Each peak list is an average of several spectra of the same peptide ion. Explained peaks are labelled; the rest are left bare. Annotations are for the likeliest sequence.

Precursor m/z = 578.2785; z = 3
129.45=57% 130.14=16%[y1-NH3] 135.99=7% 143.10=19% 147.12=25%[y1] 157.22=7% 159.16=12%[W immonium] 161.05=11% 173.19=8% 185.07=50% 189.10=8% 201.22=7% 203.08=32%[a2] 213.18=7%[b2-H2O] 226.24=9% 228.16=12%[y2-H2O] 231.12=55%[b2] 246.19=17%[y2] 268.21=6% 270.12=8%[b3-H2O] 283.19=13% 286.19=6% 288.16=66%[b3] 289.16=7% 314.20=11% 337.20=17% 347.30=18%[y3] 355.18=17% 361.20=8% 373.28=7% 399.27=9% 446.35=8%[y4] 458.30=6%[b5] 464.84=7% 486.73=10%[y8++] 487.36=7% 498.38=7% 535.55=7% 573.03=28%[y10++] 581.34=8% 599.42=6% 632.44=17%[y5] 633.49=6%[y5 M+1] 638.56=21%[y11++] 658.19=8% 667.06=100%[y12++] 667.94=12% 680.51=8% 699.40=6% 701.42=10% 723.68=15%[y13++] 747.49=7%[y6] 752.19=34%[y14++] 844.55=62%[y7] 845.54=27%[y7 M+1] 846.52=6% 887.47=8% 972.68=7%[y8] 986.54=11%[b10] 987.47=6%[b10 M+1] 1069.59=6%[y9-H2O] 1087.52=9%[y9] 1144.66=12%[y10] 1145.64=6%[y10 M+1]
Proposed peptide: DDGLGMGDKPDWVTVK (prob. 99%)
Elemental formula: C75H117N19O26S; Intensity explained: 64%; Cleavages seen: 14 of 15; Order not shown by the fragments: none

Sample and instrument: This sample is of Zea mays origin. Fragmentation by HCD. Expect fragment mass errors of up to 0.5 m/z.